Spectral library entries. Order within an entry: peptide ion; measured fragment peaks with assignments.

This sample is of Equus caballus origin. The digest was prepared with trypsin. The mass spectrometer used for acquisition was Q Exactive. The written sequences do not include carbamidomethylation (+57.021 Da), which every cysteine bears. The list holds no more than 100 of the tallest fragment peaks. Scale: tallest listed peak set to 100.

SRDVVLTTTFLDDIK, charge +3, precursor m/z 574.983
102.055(14)
110.072(29)
120.081(100) imm(F)
129.103(71) y1-H2O
130.087(35) y1-NH3
136.076(42)
143.118(16)
145.061(13)
147.113(52) y1
169.134(17)
170.096(31)
175.119(14)
185.092(29)
185.165(44)
187.071(13)
197.129(16)
201.123(12)
203.103(13)
203.139(45)
213.160(15)
215.140(28)
216.099(14)
220.093(8)
221.128(21)
229.118(17)
233.129(13)
243.117(16)
243.134(34)
245.077(13)
258.145(11)
260.197(38) y2
261.124(14)
261.160(15)
263.139(12)
316.223(14)
344.146(27) internal LDD
359.168(15) b3
375.224(8) y3
418.266(15)
450.556(9)
458.236(29) b4
462.219(48)
462.257(18)
462.292(16)
490.250(16) y4
491.214(13) internal FLDD
529.308(18) a5
557.305(68) b5
603.335(21) y5
642.395(18) a6
670.391(35) b6
750.403(15) y6
753.425(18) b7-H2O
851.449(18) y7
Confidence: 0.99

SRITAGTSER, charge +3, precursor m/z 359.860
110.072(47)
112.087(15) imm(R-NH3)
113.071(25)
116.071(16)
131.081(16)
136.076(14)
158.092(22) y1-NH3
175.119(96) y1
185.092(14)
217.081(15) internal SE
220.634(19) b4-H2O^2+
227.114(100) b2-NH3
229.640(19) b4^2+
244.140(88) b2
266.129(46) y5-H2O^2+
304.162(30) y2
323.018(28)
329.230(26) a3
357.225(41) b3
391.193(88) y3
414.246(24)
430.277(20) a4
440.261(46) b4-H2O
450.926(13)
458.272(48) b4
492.241(26) y4
501.315(30) a5
510.270(13)
529.308(19) b5
531.253(57) y5-H2O
549.263(37) y5
586.330(22) b6
597.300(35)
602.288(27) y6-H2O
Confidence: 0.99